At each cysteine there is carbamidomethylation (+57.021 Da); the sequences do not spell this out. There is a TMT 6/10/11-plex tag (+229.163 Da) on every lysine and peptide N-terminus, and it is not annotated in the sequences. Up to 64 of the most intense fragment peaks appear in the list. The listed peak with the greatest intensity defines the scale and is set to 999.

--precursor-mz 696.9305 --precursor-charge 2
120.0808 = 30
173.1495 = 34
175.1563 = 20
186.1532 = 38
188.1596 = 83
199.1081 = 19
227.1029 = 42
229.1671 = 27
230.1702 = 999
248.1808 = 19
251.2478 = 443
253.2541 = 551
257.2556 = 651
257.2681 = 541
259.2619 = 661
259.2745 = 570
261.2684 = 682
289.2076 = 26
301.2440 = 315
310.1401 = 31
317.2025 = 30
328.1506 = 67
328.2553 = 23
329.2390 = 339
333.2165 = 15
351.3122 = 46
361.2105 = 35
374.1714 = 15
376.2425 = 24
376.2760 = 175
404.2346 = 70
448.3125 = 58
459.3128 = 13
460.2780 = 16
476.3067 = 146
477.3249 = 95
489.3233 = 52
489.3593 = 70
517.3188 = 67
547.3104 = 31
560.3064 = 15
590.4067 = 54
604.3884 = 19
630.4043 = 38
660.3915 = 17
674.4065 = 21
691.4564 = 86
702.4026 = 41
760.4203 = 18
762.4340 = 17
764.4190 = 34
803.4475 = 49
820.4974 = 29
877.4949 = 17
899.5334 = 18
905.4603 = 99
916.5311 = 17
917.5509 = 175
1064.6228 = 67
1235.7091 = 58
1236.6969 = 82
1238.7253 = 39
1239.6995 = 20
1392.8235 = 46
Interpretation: VFPETLTK, 0.99
PTMs: only the fixed ones
Chemical formula: C60[13C]8H111N11[15N]2O17
Calculated monoisotopic mass: 1391.8430 Da
Precursor mass error: +2.5 ppm
Order not fixed by the main ion series: none
Fragment matches: 376.2760 = y1 +K | 477.3249 = y2 +T | 590.4067 = y3 +L | 691.4564 = y4 +T | 820.4974 = y5 +E | 917.5509 = y6 +P | 1064.6228 = y7 +F | 329.2390 = b1 +V | 476.3067 = b2 +F | 702.4026 = b4 +PE | 803.4475 = b5 +T | 916.5311 = b6 +L | 459.3128 = y2-H2O | 899.5334 = y6-H2O | 301.2440 = a1 | 448.3125 = a2 | 674.4065 = a4 | 310.1401 = int PET-H2O | 328.1506 = int PET | 374.1714 = int FPE | 120.0808 = Imm-F | 230.1702 = whole tag

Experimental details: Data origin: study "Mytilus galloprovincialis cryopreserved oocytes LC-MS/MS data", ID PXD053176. The analysed material came from Mytilus galloprovincialis. Sample conditions: material: oocytes; multiplexed conditions: seawater control, DMSO 1.5 M, ethylene glycol 1.5 M, each cryoprotectant with flash freezing or monitored slow freezing; fraction: 6. Cleavage enzyme: trypsin. Analysis was carried out on LTQ Orbitrap Elite.